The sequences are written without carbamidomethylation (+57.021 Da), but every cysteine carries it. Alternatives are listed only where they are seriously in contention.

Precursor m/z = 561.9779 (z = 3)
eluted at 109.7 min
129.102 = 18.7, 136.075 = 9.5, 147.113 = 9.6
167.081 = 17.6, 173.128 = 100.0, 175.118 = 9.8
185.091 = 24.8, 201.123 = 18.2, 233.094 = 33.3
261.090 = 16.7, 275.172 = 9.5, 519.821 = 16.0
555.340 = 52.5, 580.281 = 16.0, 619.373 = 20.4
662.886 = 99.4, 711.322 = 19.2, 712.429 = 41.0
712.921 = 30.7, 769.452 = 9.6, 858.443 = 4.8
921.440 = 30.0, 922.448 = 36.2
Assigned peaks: 147.113 -> y1, 275.172 -> y3, 769.452 -> y9, 519.821 -> y11(2+), 555.340 -> y12(2+), 619.373 -> y13(2+), 662.886 -> y14(2+), 712.429 -> y15(2+), 261.090 -> b2, 129.102 -> y1-H2O, 201.123 -> y2-NH3, 233.094 -> a2
Leading candidate: EMVSQALRPGIGAVGAK
Conf.: secure, 99%
Modifications: none
Elemental formula: C72H126N22O22S
Theoretical neutral mass: 1682.9138 Da
Precursor mass error: -1.1 ppm
Bond coverage: 8 of 16
Protein: Glycosyl transferase, group 2 family protein (PP_1792, Q88LY4)
Location: 609-625
Protein's organism: Pseudomonas putida
Residues whose order the peaks leave open: E1-M2, L7-R8, P9-V14, G15-A16

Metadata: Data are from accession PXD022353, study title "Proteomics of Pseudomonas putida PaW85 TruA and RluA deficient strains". The sample material stems from Pseudomonas putida KT2440. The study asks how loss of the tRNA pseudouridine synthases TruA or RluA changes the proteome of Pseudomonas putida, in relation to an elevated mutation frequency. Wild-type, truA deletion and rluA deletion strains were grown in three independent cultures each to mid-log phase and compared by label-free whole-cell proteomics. Experimental condition: strain: PaW85 (KT2440 isogenic); material: whole cells; genotype: wild type; medium: M9 glucose + casamino acids; time: mid-log phase. Cleavage enzyme: trypsin. These spectra were measured on LTQ Orbitrap XL.